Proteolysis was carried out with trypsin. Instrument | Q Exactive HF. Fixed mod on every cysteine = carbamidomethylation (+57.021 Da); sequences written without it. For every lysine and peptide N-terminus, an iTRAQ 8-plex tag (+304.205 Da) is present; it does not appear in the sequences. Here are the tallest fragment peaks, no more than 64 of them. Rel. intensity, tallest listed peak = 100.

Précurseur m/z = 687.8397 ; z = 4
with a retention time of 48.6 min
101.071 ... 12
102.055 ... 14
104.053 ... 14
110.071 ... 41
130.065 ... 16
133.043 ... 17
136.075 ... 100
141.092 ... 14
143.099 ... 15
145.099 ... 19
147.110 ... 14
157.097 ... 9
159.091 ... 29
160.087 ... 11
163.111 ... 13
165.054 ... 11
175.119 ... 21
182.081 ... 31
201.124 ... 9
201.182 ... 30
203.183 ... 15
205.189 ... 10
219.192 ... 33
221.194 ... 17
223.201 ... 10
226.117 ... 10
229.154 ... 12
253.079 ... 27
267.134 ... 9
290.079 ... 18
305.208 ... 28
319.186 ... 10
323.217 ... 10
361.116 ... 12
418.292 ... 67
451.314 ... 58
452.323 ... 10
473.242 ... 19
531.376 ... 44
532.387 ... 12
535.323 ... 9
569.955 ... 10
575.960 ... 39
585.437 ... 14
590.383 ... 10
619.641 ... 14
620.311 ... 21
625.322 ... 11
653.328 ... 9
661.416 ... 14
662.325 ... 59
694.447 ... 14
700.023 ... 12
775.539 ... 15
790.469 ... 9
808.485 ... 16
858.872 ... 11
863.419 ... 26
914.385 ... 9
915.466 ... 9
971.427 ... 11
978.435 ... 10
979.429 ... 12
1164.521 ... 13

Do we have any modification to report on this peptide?
No, nothing to report.

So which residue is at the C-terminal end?
That is arginine (R).

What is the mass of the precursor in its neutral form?
Using (m/z − 1.00728) × 4, the mass is 2747.330 Da.

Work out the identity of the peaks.
y(1) +R = 175.119, y(3)++ +SG = 160.087, y(5) +GP = 473.242, y(6) +F = 620.311, y(8) +GW = 863.419, y(9) +D = 978.435, y(10) +W = 1164.521, b(1) +L = 418.292, b(2) +L = 531.376, b(3) +Y = 694.447, b(4) +N = 808.485, b(4)-H2O = 790.469, Q immonium = 101.071, H immonium = 110.071, Y immonium = 136.075, W immonium = 159.091, tag ion = 305.208, y(9) 13C = 979.429

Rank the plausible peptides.
LLYNPQGYGHHWDGWFGPSGR
Reliability: 99%